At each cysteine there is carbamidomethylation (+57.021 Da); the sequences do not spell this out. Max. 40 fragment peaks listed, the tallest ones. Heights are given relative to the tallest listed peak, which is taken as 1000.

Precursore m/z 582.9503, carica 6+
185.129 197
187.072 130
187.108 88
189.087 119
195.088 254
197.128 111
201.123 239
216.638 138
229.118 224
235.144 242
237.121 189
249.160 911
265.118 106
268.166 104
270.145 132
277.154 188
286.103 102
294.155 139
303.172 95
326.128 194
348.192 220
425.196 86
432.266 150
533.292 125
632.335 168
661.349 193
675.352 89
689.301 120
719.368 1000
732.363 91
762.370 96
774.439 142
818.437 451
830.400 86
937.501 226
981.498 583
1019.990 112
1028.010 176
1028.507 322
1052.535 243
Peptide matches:
1) YLADTSVTYMGHVPVAQHNVSCIHHGADTRR | 0.60
Observed mass: 3491.658 Da
Peak assignments: {"y3": 432.266, "y3++": 216.638, "y6": 675.352, "y14++": 830.400, "y18++": 1028.010, "b2": 277.154, "b3": 348.192, "b7-H2O": 732.363, "a2": 249.160, "internal PVA": 268.166, "internal GHV": 294.155, "internal MGH": 326.128, "internal MGHV": 425.196, "y18++ isotope": 1028.507}
Probably co-isolated: IAYVSSELQR/2 at m/z 583.31, with b2 185.129, y5 632.335, y6 719.368, y7 818.437, y8 981.498, y9 1052.535

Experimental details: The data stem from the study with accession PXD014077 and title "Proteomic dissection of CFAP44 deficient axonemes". Sample source (organism): Leishmania mexicana MHOM/GT/2001/U1103. The sample: strain: MHOM/GT/2001/U1103 Cas9 T7; material: flagellar skeletons (axonemes) of promastigotes; genotype: parental (Cas9 T7); extract: detergent- and salt-insoluble flagellar skeleton fraction. Cleaved with trypsin. Spectra were recorded on Q Exactive using HCD fragmentation.